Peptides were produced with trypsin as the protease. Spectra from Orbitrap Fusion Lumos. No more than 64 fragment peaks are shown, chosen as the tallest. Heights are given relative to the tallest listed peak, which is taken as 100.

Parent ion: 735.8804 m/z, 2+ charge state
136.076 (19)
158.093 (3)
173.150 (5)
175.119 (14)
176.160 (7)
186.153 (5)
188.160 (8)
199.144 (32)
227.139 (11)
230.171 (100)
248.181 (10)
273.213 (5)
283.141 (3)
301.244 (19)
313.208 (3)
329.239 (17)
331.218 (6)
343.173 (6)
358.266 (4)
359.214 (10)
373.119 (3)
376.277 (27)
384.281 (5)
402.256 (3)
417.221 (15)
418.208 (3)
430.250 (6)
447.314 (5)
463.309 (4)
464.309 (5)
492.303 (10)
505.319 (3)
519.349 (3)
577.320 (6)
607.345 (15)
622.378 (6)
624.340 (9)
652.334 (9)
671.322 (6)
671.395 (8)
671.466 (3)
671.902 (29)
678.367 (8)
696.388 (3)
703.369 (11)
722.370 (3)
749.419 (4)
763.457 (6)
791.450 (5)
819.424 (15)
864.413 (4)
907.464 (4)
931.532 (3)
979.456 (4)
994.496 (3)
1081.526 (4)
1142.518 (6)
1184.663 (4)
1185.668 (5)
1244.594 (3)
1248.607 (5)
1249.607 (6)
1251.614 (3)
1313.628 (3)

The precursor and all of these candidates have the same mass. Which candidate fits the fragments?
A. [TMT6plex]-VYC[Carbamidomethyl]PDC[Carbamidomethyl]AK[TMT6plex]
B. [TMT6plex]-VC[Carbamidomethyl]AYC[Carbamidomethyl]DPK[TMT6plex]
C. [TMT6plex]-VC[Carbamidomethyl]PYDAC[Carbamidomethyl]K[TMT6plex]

Option A, [TMT6plex]-VYC[Carbamidomethyl]PDC[Carbamidomethyl]AK[TMT6plex]. b and y ions matched to peaks: 11 for A, 3 for B and 6 for C.

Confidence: secure, 99%
Assigned peaks: 230.171 (tag ion) | 376.277 (y1) | 301.244 (a1) | 136.076 (Y immonium) | 329.239 (b1) | 819.424 (y5) | 607.345 (y3) | 492.303 (b2) | 624.340 (a3) | 652.334 (b3) | 1142.518 (y7) | 447.314 (y2) | 464.309 (a2) | 864.413 (b5) | 979.456 (y6) | 358.266 (y1-H2O) | 373.119 (internal C[Carbamidomethyl]PD) | 722.370 (y4)